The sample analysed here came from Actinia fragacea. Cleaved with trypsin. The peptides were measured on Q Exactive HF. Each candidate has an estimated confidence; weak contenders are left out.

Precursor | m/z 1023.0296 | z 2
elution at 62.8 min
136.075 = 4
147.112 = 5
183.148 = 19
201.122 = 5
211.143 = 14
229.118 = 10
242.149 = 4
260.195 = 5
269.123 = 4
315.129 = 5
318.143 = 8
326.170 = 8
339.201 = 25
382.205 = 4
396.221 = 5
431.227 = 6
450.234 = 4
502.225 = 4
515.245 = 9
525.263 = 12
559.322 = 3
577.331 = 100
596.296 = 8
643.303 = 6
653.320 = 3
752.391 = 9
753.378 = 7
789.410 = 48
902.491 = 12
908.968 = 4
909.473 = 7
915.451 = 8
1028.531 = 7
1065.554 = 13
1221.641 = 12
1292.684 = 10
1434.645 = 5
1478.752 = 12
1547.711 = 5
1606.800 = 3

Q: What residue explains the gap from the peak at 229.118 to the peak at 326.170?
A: Gap: 97.052 | Match: proline (P) | Residue mass: 97.053

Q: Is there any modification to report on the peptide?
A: No.

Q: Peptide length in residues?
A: The peptide has 19 residues.

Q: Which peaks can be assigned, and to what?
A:
imm(Y)	136.075
y1	147.112
internal PI-CO	183.148
a2	201.122
internal PI	211.143
b2	229.118
internal IQ	242.149
y2	260.195
internal QGE	315.129
internal PGY	318.143
b3	326.170
internal PIQ	339.201
internal PIQG	396.221
internal PGYL	431.227
internal PIQGE	525.263
y5	577.331
internal PIQGEA	596.296
internal PDPGYL	643.303
b7	753.378
y7	789.410
y8	902.491
y17 2+	908.968
y17 2+ iso1	909.473
y9	1065.554
y11	1221.641
y12	1292.684
y14	1478.752
y15	1606.800

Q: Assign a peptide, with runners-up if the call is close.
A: {"VEPIQGEAGVYIPDPGYLK": "secure"}

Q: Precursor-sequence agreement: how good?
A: The m/z calculates to 1023.0331, so the error is -3.5 ppm.

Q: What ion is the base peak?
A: m/z 577.331 = y5; the last 5 residues (PGYLK), charge 1+.

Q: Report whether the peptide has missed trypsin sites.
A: There are none.

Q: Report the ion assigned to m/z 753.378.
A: m/z 753.378 is b7: the first 7 residues (VEPIQGE), charge 1+.